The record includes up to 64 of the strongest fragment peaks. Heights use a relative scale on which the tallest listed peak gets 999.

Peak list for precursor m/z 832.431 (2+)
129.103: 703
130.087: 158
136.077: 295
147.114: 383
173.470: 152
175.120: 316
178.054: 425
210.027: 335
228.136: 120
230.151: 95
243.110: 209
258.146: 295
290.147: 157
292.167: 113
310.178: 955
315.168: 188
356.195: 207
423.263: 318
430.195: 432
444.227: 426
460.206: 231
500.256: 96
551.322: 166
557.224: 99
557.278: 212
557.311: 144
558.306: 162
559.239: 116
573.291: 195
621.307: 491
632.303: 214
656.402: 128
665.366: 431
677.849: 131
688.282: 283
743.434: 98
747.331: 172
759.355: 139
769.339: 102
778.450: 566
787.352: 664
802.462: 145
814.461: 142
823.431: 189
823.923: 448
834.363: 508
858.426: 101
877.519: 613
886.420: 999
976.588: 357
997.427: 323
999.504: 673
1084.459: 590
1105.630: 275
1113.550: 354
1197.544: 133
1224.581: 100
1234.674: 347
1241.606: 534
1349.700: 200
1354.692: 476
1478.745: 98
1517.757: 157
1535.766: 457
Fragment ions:
886.42: b8
310.18: y2
129.10: y1-H2O
999.50: b9
787.35: b7
877.52: y7
778.45: y6
1241.61: b11
621.31: b11 2+
1354.69: b12
1535.77: y13
823.92: precursor-NH3 2+
430.20: b4
665.37: y5
147.11: y1
976.59: y8
1113.55: b10
1234.67: y10
423.26: y3
136.08: Imm-Y
688.28: b6
1105.63: y9
557.28: b10 2+
243.11: internal NQ
356.20: internal LNQ
1349.70: y11
823.43: precursor-H2O 2+
315.17: b3
551.32: y4
130.09: y1-NH3
1517.76: b13
759.36: a7
677.85: b12 2+
228.14: internal LN
559.24: b5
292.17: y2-H2O
769.34: b7-H2O
858.43: a8
1224.58: b11-NH3
1478.75: y12
500.26: b9 2+
Call: KGEDEEVVLNQLYK - 99%
Mods: none
Intensity explained: 72%
Backbone bonds with an ion: 13 of 13

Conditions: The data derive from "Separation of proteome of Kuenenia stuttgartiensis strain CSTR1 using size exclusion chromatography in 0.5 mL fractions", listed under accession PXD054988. Biological source: Candidatus Kuenenia stuttgartensis. The sample: run type: fraction series; strain: CSTR1; material: cell extract; extract: size exclusion fraction F4 (0.5 mL); fraction: F4. The peptides come from proteins digested with trypsin. Spectra were acquired by HCD fragmentation; the instrument was Orbitrap Fusion.